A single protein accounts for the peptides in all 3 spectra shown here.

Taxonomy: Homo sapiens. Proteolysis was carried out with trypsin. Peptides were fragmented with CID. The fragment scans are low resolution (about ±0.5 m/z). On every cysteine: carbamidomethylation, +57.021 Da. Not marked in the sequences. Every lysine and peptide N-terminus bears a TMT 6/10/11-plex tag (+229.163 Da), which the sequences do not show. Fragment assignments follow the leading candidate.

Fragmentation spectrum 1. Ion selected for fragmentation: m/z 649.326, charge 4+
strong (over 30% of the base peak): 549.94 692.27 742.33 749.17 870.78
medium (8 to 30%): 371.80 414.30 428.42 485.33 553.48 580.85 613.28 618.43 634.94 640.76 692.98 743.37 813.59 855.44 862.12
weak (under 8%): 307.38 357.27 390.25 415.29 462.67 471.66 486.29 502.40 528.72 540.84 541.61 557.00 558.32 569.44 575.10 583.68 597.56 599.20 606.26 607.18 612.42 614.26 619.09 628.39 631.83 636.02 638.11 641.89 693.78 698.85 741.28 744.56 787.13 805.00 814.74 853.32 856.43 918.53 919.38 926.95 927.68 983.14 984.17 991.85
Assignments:
mz,ion
870.78,y14++
749.17,y12++
549.94,b8++
742.33,b5+
692.27,y11++
813.59,y13++
428.42,b6++
634.94,y10++
743.37,b5+ M+1
613.28,b4+
618.43,y15+++
414.30,b2+ or y7++
485.33,b3+
371.80,b5++
580.85,y14+++
553.48,y9++
855.44,b6+
926.95,y15++
856.43,b6+ M+1
614.26,b4+ M+1
486.29,b3+ M+1
390.25,y3+
Putative IDs:
#1 AIAQELNELDYYDSHNVNTR (prob. 99%)

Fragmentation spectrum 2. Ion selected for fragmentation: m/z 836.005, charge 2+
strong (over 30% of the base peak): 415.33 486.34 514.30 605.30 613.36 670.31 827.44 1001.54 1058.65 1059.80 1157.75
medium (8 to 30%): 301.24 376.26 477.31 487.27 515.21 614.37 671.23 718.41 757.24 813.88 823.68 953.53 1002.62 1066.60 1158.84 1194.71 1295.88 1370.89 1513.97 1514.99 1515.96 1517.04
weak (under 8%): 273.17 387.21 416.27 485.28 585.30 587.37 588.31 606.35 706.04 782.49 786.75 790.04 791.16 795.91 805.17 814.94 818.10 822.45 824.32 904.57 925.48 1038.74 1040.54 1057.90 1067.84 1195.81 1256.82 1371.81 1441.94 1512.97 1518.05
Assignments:
mz,ion
1058.65,y7+
613.36,b4+
514.30,b3+
1157.75,y8+
827.44,p-H2O++
1001.54,y6+
670.31,b5+
486.34,a3+
1059.80,y7+ M+1
415.33,b2+
605.30,y3+
477.31,y2+
1066.60,b8+
376.26,y1+
1158.84,y8+ M+1
1002.62,y6+ M+1
1194.71,b9+
718.41,y4+
1370.89,y10+
515.21,b3+ M+1
953.53,b7+
301.24,b1+
614.37,b4+ M+1
1295.88,b10+
671.23,b5+ M+1
585.30,a4+
925.48,a7+
1195.81,b9+ M+1
1256.82,y9+
1371.81,y10+ M+1
588.31,y3-NH3+
904.57,y5+
416.27,b2+ M+1
387.21,a2+
606.35,y3+ M+1
273.17,a1+
587.37,y3-H2O+
1040.54,y7-H2O+
Putative IDs:
#1 ANVVGPWIQTK (prob. 99%)

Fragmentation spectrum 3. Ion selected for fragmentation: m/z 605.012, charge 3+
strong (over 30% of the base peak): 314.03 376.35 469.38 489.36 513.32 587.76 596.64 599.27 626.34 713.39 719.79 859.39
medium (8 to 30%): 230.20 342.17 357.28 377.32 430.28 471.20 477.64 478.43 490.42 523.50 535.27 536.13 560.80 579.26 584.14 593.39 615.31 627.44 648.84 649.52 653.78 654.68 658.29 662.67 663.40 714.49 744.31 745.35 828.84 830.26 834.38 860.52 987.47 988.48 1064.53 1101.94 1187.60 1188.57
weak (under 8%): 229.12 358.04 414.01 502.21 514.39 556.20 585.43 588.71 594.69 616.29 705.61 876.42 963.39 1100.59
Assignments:
mz,ion
376.35,y1+
489.36,y2+
626.34,y3+
719.79,b11++
713.39,y4+
599.27,p-H2O+++
859.39,b6+
490.42,y2+ M+1
653.78,b10-H2O++
377.32,y1+ M+1
744.31,b5+
860.52,b6+ M+1
987.47,b7+
714.49,y4+ M+1
662.67,b10++
627.44,y3+ M+1
357.28,y4++ or y7+++
615.31,b4+
477.64,y6++
745.35,b5+ M+1
535.27,y7++
430.28,b6++
988.48,b7+ M+1
1187.60,b9+
502.21,b3+
1100.59,b8+
585.43,b9-H2O++
414.01,y5++
Putative IDs:
#1 NGTLEDQLSHLK (prob. 99%)

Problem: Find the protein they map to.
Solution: Alpha-actinin-4 (ACTN4, O43707).

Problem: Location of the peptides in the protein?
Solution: AIAQELNELDYYDSHNVNTR (475-494), ANVVGPWIQTK (658-668), NGTLEDQLSHLK (680-691).

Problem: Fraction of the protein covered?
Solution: The protein has 911 residues and they cover 43 of them (5%).